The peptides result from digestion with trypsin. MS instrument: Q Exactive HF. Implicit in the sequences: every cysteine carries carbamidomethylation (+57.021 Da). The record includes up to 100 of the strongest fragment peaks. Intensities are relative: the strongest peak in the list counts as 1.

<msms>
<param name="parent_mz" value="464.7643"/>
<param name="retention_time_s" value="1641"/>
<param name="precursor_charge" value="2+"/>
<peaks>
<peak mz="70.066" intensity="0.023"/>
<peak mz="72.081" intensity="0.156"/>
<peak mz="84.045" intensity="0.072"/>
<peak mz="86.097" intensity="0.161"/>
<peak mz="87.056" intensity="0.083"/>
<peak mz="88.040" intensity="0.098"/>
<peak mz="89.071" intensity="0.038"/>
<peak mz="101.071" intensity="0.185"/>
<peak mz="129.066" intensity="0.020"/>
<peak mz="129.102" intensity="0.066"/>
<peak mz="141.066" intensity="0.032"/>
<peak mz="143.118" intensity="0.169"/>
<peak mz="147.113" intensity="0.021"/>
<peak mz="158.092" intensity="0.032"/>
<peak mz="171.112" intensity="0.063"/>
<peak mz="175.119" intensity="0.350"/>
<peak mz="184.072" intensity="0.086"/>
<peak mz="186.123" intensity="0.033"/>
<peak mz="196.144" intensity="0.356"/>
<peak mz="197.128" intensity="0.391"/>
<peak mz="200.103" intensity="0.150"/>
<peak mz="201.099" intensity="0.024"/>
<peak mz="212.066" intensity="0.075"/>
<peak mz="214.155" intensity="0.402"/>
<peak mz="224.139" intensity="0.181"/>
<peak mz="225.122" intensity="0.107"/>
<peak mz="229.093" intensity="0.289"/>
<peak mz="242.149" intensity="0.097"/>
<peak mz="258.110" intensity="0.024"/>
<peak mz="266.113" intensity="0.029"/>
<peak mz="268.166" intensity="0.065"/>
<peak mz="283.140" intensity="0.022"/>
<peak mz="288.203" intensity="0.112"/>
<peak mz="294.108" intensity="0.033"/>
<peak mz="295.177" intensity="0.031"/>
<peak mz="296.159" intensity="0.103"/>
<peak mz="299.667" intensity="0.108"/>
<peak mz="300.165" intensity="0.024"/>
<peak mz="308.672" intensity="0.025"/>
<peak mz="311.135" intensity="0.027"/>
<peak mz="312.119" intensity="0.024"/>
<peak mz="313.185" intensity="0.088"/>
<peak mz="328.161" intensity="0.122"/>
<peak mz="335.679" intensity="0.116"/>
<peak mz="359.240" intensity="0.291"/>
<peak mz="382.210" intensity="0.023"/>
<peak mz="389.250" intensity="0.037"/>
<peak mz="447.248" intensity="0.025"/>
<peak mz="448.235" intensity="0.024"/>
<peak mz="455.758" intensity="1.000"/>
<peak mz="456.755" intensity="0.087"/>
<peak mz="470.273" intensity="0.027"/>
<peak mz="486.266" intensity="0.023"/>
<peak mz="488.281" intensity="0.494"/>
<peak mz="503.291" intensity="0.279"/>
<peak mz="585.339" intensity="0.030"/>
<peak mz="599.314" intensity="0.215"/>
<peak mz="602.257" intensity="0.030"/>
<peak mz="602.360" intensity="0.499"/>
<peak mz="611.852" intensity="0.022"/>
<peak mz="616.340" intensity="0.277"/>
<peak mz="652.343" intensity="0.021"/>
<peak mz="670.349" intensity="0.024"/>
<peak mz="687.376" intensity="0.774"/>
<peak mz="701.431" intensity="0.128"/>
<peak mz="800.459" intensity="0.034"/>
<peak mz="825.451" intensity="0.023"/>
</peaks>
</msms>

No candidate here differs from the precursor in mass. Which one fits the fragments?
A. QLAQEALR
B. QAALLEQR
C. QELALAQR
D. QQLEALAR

A = QLAQEALR. Match counts for b and y ions: 10 for A, 3 for B, 3 for C and 3 for D.

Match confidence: secure, 99%
Interpreted peaks: {"immonium E-H2O": 84.045, "immonium L/I": 86.097, "a1+": 101.071, "y1-NH3+": 158.092, "y1+": 175.119, "int(AQ)": 200.103, "a2+": 214.155, "b2-H2O+": 224.139, "b2-NH3+": 225.122, "b2+": 242.149, "int(QE)": 258.110, "y2+": 288.203, "b3-H2O+": 295.177, "b3-NH3+": 296.159, "y5-H2O++": 299.667, "y5++": 308.672, "b3+": 313.185, "y6-NH3++": 335.679, "y3+": 359.240, "parent-H2O++": 455.758, "y4-H2O+": 470.273, "y4+": 488.281, "y5-NH3+": 599.314, "y5+": 616.340, "y6-NH3+": 670.349, "y6+": 687.376, "y7+": 800.459}